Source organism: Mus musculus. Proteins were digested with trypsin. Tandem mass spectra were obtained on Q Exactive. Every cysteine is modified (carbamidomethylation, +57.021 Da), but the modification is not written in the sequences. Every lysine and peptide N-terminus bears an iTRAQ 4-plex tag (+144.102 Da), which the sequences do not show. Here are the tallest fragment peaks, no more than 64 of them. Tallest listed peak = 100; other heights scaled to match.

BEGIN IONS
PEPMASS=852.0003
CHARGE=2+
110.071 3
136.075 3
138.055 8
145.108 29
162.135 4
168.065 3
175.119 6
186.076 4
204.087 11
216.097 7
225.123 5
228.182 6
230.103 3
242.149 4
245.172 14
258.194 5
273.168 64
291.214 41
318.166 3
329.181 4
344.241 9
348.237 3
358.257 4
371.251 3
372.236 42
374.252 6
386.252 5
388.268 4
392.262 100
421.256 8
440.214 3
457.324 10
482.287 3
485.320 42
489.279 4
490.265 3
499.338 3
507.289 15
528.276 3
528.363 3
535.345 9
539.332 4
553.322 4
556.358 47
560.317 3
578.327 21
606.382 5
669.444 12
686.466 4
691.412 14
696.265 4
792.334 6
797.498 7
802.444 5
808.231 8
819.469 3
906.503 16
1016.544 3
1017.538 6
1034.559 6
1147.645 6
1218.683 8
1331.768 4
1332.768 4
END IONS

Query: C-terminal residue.
K = lysine.

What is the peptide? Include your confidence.
QVLALQSQLADTK
P(correct): 99%

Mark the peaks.
  392.26 y2
  273.17 b1
  556.36 b4
  372.24 b2
  485.32 b3
  291.21 y1
  145.11 tag ion
  578.33 y4
  906.50 y7
  507.29 y3
  691.41 y5
  245.17 a1
  669.44 b5
  457.32 a3
  344.24 a2
  1218.68 y10
  216.10 internal-QS
  797.50 b6
  1017.54 y8-NH3
  1147.65 y9
  374.25 y2-H2O
  1034.56 y8
  802.44 y6-NH3
  1332.77 y11 isotope
  539.33 b4-NH3
  1331.77 y11
  489.28 y3-H2O
  329.18 internal-LQS
  242.15 internal-LQ
  1016.54 y8-H2O
  819.47 y6
  560.32 y4-H2O
  490.27 y3-NH3
  528.36 a4

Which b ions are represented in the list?
b1, b2, b3, b4, b5 and b6.

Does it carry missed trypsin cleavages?
The peptide contains none.

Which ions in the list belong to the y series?
y1, y2, y3, y4, y5, y6, y7, y8, y9, y10 and y11.